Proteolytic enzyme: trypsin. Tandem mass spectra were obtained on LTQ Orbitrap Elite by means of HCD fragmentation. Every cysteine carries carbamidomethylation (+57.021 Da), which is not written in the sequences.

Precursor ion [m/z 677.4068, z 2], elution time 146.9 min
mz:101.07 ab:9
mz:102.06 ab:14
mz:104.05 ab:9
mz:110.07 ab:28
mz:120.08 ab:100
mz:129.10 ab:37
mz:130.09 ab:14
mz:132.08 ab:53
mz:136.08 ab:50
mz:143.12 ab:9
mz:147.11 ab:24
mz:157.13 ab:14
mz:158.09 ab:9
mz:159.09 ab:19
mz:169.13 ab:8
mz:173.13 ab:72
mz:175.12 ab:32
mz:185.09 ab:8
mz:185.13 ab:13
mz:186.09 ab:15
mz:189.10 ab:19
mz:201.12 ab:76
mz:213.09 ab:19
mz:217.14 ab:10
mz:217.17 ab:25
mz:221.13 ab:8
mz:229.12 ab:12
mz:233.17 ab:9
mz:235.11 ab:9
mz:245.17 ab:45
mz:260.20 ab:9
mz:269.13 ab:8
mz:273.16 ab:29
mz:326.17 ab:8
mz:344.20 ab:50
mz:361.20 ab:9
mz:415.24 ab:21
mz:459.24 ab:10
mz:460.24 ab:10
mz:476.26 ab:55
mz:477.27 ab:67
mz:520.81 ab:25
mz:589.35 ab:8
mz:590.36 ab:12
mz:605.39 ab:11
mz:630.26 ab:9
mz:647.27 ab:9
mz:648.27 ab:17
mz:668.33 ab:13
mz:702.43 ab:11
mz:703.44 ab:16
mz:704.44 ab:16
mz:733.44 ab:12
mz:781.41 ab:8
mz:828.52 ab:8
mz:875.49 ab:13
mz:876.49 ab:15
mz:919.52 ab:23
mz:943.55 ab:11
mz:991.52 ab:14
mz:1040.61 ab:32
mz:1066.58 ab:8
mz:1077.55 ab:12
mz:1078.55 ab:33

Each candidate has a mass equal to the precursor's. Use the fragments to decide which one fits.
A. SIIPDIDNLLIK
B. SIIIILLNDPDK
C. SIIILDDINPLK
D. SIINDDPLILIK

Option A: SIIPDIDNLLIK. Matched b and y ions stand at 7 for A, 4 for B, 5 for C and 5 for D.

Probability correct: 99%
Peak identities:
* 147.11 = y1 +K
* 260.20 = y2 +I
* 828.52 = y7
* 943.55 = y8 +D
* 1040.61 = y9 +P
* 520.81 = y9^2
* 201.12 = b2 +SI
* 129.10 = y1-H2O
* 130.09 = y1-NH3
* 173.13 = a2